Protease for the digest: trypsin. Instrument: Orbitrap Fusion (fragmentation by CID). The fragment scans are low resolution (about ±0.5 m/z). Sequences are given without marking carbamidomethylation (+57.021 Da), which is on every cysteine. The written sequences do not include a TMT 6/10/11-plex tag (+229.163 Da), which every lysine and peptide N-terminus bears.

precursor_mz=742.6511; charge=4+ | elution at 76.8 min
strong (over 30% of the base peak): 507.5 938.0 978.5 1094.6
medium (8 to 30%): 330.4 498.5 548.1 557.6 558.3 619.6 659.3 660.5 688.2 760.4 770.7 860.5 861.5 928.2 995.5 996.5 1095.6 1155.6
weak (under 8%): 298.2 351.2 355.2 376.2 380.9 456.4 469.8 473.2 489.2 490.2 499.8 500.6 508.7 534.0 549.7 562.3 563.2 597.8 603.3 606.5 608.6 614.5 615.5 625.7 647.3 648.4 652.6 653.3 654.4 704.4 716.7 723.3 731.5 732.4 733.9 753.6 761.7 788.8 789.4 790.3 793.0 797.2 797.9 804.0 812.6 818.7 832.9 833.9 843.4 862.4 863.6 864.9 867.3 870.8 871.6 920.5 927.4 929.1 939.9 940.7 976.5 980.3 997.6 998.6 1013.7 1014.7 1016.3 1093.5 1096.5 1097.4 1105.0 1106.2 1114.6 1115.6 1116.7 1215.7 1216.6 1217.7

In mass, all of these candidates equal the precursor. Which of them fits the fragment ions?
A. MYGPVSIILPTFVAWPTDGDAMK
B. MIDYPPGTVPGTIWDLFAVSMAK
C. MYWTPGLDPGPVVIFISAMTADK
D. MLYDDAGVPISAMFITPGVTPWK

D. Ion matches (b and y): 9 for A, 4 for B, 3 for C and 19 for D.

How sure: firm
Peak assignments: [(376.2, "y1 +K"), (562.3, "y2 +W"), (659.3, "y3 +P"), (330.4, "y3^2+"), (760.4, "y4 +T"), (1013.7, "y7 +PGV"), (507.5, "y7^2+"), (1114.6, "y8 +T"), (557.6, "y8^2+"), (938.0, "y15^2+"), (867.3, "b5"), (1094.6, "b8 +AGV"), (870.8, "b14^2+"), (927.4, "b15^2+ +I"), (978.5, "b16^2+ +T"), (1155.6, "b20^2+"), (995.5, "b7 or y7-18"), (563.2, "y2 isotope"), (1014.7, "y7 isotope"), (1095.6, "b8 isotope"), (1115.6, "y8 isotope")]